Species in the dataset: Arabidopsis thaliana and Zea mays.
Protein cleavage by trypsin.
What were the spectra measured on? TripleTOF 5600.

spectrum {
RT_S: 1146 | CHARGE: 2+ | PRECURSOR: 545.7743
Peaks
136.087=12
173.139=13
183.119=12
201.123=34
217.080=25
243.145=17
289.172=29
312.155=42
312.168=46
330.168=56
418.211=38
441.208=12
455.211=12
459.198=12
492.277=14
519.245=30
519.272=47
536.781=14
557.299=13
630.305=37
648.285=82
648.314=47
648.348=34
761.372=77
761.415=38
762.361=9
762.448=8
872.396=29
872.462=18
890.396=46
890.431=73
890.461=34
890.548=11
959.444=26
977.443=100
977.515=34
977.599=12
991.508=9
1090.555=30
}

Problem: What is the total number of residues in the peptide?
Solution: 9 amino acid residues.

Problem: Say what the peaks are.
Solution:
y2 289.17
y3 418.21
y4 519.25
y5 648.29
y6 761.37
y7 890.43
y8 977.44
b2 201.12
b3 330.17
y5-H2O 630.31
y7-H2O 872.40
y8-H2O 959.44
b2-H2O 183.12
b3-H2O 312.16
precursor-H2O(2+) 536.78
int(SE) 217.08

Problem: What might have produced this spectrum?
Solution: LSELETENR (confident, 99%)

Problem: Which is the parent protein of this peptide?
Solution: Protein CASP (LOC103625954, A0A1D6GJK5, Zea mays), residues 148 to 156; number of other genes with the same peptide: 2.

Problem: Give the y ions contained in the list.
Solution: y2, y3, y4, y5, y6, y7 and y8.

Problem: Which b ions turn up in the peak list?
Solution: b2 and b3.

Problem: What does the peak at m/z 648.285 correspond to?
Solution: The m/z 648.285 peak is y5, meaning the last 5 residues (ETENR), charge 1+.